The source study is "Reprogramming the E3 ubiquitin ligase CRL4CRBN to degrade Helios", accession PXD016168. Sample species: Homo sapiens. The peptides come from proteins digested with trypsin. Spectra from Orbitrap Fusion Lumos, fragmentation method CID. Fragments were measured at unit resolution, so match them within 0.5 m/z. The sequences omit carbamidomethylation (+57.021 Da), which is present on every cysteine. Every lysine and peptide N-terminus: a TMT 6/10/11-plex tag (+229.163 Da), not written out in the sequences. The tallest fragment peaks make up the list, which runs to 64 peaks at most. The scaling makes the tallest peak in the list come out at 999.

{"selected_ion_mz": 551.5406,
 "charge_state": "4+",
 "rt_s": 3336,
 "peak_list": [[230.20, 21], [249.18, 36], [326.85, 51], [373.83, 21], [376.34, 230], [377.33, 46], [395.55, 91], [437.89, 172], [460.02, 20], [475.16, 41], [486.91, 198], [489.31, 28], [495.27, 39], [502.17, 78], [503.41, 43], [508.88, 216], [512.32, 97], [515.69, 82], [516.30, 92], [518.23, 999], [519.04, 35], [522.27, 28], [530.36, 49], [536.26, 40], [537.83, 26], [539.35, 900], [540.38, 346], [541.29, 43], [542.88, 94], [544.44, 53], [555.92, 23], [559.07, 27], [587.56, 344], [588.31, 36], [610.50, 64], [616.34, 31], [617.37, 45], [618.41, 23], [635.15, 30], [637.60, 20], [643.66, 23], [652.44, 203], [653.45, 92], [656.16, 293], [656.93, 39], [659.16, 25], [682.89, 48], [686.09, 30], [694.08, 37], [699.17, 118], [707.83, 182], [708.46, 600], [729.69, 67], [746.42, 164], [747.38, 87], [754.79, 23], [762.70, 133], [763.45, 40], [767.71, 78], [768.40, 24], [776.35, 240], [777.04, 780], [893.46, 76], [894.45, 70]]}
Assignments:
m/z 376.34: y1
m/z 539.35: y2
m/z 652.44: y3
m/z 395.55: y4(2+)
m/z 559.07: y7(2+)
m/z 587.56: y8(2+)
m/z 656.16: y9(2+)
m/z 437.89: y9(3+)
m/z 486.91: y10(3+)
m/z 489.31: b2
m/z 617.37: b3
m/z 746.42: b4
m/z 893.46: b5
m/z 515.69: b6(2+)
m/z 544.44: b7(2+)
m/z 707.83: b10(2+)
m/z 776.35: b11(2+)
m/z 518.23: b11(3+)
m/z 377.33: y1 M+1
m/z 540.38: y2 M+1
m/z 618.41: b3 M+1
m/z 653.45: y3 M+1
m/z 747.38: b4 M+1
Best match: MQQEFHGPTEHIYK
Estimated confidence: secure
Could also be: none in contention
Chemical formula: C94[13C]8H153N23[15N]2O27S | Monoisotopic mass: 2202.1298 Da | Mass error: +1.6 ppm | Share of listed intensity explained: 59% | Bonds covered: 10 of 13 | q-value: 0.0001 | Protein match: CDK5 regulatory subunit-associated protein 2 (CDK5RAP2, Q96SN8) | Location: 88-101 | Precursor neutral mass: 2202.133 Da